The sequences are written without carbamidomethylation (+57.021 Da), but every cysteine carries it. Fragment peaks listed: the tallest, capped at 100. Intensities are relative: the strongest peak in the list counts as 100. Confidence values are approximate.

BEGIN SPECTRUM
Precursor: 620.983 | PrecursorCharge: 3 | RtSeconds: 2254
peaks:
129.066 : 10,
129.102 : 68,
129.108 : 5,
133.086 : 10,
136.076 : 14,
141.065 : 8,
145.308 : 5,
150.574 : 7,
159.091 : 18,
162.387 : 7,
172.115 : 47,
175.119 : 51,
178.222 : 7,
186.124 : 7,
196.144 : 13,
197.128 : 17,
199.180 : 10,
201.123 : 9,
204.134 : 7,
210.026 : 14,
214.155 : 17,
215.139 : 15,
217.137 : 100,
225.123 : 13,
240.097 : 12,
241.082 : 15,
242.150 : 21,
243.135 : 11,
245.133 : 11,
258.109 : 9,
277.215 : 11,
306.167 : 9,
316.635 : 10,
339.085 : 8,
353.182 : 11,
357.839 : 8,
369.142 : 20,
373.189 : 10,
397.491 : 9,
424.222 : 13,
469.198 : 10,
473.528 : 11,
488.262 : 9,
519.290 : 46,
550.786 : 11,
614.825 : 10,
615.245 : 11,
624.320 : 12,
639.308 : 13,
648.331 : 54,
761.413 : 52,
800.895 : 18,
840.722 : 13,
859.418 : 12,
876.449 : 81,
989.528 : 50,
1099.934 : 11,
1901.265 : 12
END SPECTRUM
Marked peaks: y1 +R (175.119); y4 +SKE (519.290); y5 +E (648.331); y6 +L (761.413); y7 +D (876.449); y8 +L (989.528); b2 +ML (245.133); b3 +Q (373.189); y7-NH3 (859.418); y9-NH3++ (550.786); a2 (217.137); int(LQ-CO) (214.155); int(LE-CO) (215.139); int(LE-H2O) (225.123); int(EQ-H2O) (240.097); int(LQ) (242.150); int(LE) (243.135); int(EQ) (258.109)
Leading candidate: MLQLEEQLDLESKER (confident)
Chemical formula: C78H133N21O29S | Monoisotopic mass: 1859.9299 Da | Matched intensity: 52% | Bonds covered: 8 of 14 | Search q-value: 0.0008 | Source protein: Myosin-9 (LOC106586497, A0ABM3DVN7) | Organism: Salmo salar | Order taken from the database: M1-L2, L4-Q7, S12-E14

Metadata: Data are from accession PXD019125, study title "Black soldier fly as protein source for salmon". Material from Salmo salar was analysed. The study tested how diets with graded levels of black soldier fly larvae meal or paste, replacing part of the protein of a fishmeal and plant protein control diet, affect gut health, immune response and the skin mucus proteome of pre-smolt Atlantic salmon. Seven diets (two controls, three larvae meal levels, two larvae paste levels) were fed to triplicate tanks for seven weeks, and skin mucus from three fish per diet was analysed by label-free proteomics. Sample details: material: skin mucus; time: 7 weeks of feeding. Enzymatic digestion was performed using trypsin. The instrument in this experiment was Q Exactive; ions were fragmented by HCD.